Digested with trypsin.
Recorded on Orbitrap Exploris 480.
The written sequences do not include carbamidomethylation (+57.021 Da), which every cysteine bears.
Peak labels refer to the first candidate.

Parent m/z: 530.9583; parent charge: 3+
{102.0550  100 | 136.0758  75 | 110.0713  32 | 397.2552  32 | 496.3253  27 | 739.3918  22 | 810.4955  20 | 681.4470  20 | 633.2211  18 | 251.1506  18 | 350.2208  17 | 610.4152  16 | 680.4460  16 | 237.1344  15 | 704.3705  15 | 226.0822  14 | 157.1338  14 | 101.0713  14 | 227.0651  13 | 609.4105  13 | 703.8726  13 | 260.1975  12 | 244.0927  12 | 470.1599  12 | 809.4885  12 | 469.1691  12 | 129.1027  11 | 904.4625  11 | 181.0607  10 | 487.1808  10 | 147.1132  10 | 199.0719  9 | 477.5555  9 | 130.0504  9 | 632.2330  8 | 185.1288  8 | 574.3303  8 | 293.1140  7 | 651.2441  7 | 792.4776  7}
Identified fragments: 574.3303 = y5 | 703.8726 = y12 2+ | 739.3918 = y13 2+ | 185.1288 = b2 | 157.1338 = a2 | 101.0713 = imm. Q | 136.0758 = imm. Y | 704.3705 = y12 2+ iso1
Plausible peptides:
1. IAIDRGYDIAQISR [0.90]
Theoretical neutral mass: 1589.8526 Da; Mass error: +0.3 ppm; Share of listed intensity explained: 24%; Bonds covered: 3 of 13; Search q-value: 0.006; Residues the ladder does not order: I3-I9, A10-R14
Probably mixed in: QDENYEEAIVHLK [z=3] - 147.1132 = y1 | 244.0927 = b2 | 260.1975 = y2 | 397.2552 = y3 | 487.1808 = b4 | 496.3253 = y4 | 609.4105 = y5 | 680.4460 = y6 | 809.4885 = y7